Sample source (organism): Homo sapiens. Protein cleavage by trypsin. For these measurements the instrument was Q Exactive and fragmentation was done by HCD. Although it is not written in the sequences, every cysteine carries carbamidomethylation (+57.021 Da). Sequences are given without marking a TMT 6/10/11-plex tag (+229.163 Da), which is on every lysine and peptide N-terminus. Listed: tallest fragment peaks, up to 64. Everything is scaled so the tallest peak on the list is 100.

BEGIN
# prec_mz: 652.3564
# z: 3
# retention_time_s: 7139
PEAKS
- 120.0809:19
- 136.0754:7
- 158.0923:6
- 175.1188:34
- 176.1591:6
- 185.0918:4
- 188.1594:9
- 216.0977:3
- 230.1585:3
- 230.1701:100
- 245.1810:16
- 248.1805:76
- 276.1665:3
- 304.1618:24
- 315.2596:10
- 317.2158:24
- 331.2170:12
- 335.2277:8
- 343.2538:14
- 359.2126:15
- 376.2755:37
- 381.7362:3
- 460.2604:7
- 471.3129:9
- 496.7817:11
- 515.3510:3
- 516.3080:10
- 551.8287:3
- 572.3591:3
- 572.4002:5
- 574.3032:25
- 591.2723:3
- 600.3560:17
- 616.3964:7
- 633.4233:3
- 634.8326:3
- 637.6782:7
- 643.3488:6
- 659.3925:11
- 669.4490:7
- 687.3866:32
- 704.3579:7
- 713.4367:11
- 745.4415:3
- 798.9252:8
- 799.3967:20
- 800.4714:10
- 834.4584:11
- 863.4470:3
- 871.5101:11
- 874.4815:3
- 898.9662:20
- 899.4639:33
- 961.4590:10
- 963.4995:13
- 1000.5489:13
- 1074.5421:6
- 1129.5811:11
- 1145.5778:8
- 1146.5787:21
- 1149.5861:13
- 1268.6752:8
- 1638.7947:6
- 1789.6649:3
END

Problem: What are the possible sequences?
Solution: ETNLFETEETRK (0.99)

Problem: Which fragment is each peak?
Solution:
230.1701 tag ion
376.2755 y1
687.3866 b4
574.3032 b3
317.2158 y3²⁺
120.0809 imm(F)
359.2126 b1
963.4995 b6
331.2170 a1
834.4584 b5
496.7817 y6²⁺
659.3925 a4
1268.6752 y8
798.9252 y11²⁺
616.3964 y3-NH3
460.2604 b2
745.4415 y4-NH3
874.4815 y5-NH3
633.4233 y3
515.3510 y2-NH3
381.7362 y4²⁺
634.8326 y8²⁺

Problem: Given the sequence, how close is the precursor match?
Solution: A theoretical m/z of 652.3544 puts the error at +3.1 ppm.

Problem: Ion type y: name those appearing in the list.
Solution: y1, y3, y4, y6, y8 and y11.